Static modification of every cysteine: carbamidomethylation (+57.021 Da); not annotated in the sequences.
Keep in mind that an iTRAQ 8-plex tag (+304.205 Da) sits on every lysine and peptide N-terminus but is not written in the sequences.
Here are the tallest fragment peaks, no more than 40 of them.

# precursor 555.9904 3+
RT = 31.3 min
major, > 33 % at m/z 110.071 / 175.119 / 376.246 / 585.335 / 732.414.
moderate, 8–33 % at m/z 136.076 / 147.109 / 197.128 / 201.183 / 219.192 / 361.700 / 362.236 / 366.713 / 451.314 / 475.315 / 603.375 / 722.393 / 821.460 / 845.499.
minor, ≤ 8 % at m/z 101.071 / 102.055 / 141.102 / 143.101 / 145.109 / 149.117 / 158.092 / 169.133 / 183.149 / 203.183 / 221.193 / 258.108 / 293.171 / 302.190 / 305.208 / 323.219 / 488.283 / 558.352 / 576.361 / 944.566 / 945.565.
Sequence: AVQELVHPVVDR (firm, 99%)
Mods: only the fixed ones
Chemical formula: C67[13C]7H124N21[15N]O21
Theoretical neutral mass: 1664.9517 Da
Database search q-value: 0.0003
Neutral mass: 1664.949 Da
Stretches of unproven order: V9-D11
Assigned peaks: immonium Q at 101.071 | immonium E at 102.055 | immonium H at 110.071 | y1-NH3 at 158.092 | int. PV-CO at 169.133 | y1 at 175.119 | int. PV at 197.128 | int. QE at 258.108 | y5++ at 293.171 | y6++ at 361.700 | b1 at 376.246 | b2 at 475.315 | y4 at 488.283 | y5 at 585.335 | b3 at 603.375 | y6 at 722.393 | b4 at 732.414 | y7 at 821.460 | b5 at 845.499 | b6 at 944.566

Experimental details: The proteins had been digested by trypsin. MS instrument: Q Exactive.